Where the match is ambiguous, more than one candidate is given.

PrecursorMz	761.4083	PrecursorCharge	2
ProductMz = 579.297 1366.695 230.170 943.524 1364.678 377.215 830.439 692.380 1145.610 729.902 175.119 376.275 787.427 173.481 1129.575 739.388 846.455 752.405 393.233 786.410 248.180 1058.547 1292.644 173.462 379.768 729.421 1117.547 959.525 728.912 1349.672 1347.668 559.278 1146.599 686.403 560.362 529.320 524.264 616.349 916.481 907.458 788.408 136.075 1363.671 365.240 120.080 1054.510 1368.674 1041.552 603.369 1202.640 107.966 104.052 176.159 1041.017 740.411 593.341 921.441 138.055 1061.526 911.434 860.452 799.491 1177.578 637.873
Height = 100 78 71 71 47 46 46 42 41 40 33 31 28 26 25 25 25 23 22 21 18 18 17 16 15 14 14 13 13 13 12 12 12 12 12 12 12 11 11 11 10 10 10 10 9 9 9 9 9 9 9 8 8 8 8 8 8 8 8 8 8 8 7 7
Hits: {"(tmt)-YADLPGIADTTR": 0.99}
Monoisotopic mass: 1520.8038 Da
Backbone bonds with an ion: 7 of 11
Neutral mass: 1520.802 Da
Interpreted peaks:
136.075: immonium Y
175.119: y1
230.170: intact tag
365.240: a1
377.215: y3
393.233: b1
579.297: b3
692.380: b4
752.405: prec-H2O++
830.439: y8
846.455: b6
943.524: y9
1058.547: y10
1129.575: y11
1145.610: b9

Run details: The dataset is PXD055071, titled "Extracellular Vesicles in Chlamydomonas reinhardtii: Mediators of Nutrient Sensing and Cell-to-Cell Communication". organism=Chlamydomonas reinhardtii. Recorded for this sample: material: extracellular vesicles from culture medium. The digesting enzyme was trypsin. How were the spectra acquired? On Orbitrap Fusion, using HCD.